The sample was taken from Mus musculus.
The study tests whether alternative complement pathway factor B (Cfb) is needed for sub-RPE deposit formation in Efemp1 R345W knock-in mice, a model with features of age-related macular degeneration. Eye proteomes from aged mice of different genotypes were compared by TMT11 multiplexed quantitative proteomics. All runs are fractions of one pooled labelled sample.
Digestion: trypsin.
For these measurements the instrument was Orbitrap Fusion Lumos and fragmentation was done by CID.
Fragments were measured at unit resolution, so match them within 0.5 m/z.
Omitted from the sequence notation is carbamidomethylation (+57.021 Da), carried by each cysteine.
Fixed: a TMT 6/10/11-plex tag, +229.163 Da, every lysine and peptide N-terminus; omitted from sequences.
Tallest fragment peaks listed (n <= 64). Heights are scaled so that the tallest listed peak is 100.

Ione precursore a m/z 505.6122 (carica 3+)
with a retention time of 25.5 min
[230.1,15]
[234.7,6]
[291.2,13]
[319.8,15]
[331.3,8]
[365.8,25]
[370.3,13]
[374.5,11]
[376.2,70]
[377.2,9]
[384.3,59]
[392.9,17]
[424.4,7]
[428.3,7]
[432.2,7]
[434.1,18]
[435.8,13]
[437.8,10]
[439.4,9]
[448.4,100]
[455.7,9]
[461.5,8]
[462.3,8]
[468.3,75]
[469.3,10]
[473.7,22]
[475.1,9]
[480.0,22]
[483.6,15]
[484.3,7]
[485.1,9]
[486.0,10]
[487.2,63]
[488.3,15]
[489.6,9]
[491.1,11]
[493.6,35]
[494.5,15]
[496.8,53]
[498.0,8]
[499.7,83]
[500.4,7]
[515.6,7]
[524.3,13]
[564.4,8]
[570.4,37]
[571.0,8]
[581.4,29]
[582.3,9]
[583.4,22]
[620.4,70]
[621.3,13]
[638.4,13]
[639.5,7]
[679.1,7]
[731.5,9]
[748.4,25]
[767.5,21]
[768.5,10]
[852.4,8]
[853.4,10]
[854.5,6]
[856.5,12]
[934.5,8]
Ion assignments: 376.2 = y1 +K; 620.4 = y3 +DE; 748.4 = y4 +Q; 934.5 = y6 +GE; 524.3 = y7 2+ +L; 331.3 = b1 +T; 468.3 = b2 +H; 234.7 = b2 2+; 581.4 = b3 +L; 291.2 = b3 2+; 638.4 = b4 +G; 319.8 = b4 2+; 767.5 = b5 +E; 384.3 = b5 2+; 448.4 = b6 2+ +Q; 570.4 = b8 2+ +DE; 496.8 = b7-H2O 2+; 439.4 = y5 2+ or b6-H2O 2+; 499.7 = prec-H2O 3+; 377.2 = y1 isotope; 469.3 = b2 isotope; 582.3 = b3 isotope; 621.3 = y3 isotope; 639.5 = b4 isotope; 768.5 = b5 isotope
Likeliest peptide: THLGEQDEK
Confidence: confident, 99%
PTMs: only the fixed ones; Molecular formula: C59[13C]8H109N15[15N]2O22; Monoisotopic mass: 1513.8142 Da; Explained intensity: 59%; Neutral mass: 1513.815 Da